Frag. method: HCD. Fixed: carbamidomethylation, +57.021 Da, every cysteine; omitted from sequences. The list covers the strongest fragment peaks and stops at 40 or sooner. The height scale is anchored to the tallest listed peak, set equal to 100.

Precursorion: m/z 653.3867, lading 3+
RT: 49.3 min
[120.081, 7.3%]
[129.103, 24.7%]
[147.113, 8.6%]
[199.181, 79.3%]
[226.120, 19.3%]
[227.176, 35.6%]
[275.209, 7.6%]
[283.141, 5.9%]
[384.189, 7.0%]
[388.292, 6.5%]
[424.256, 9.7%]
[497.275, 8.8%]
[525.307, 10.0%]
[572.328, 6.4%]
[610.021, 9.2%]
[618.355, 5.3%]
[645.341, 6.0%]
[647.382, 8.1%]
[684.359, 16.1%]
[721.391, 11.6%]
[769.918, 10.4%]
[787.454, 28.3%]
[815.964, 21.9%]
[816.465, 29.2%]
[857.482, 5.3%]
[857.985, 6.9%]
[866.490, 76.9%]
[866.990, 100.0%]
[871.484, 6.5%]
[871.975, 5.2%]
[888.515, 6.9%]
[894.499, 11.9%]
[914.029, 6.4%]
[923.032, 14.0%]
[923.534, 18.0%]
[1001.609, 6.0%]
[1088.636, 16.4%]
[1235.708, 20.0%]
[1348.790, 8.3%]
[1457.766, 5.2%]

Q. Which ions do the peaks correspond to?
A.
* 866.990 = y15++ 13C
* 199.181 = a2
* 866.490 = y15++
* 227.176 = b2
* 816.465 = y14++ 13C
* 787.454 = y13++
* 129.103 = y1-H2O
* 815.964 = y14++
* 1235.708 = y10
* 226.120 = internal PQ
* 923.534 = y16++ 13C
* 1088.636 = y9
* 923.032 = y16++
* 147.113 = y1
* 1348.790 = y11
* 647.382 = precursor-H2O+++
* 275.209 = y2
* 120.081 = imm F
* 384.189 = internal TGPQ
* 857.985 = y15-H2O++ 13C
* 888.515 = y7
* 871.484 = y7-NH3
* 388.292 = y3
* 914.029 = y16-H2O++
* 1001.609 = y8
* 283.141 = internal GPQ
* 618.355 = y10++
* 857.482 = y15-H2O++

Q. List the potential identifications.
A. ILTGPQLFSLNKEELKK (prob. 0.99)

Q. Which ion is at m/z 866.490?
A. The peak at m/z 866.490 belongs to y15++, i.e. the last 15 residues (TGPQLFSLNKEELKK), charge 2+.

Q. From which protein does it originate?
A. Epidermal growth factor receptor kinase substrate 8-like protein 2 (EPS8L2, Q9H6S3), residues 652 to 668.

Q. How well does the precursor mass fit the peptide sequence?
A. That is an error of +6.9 ppm, since the calculated m/z is 653.3822.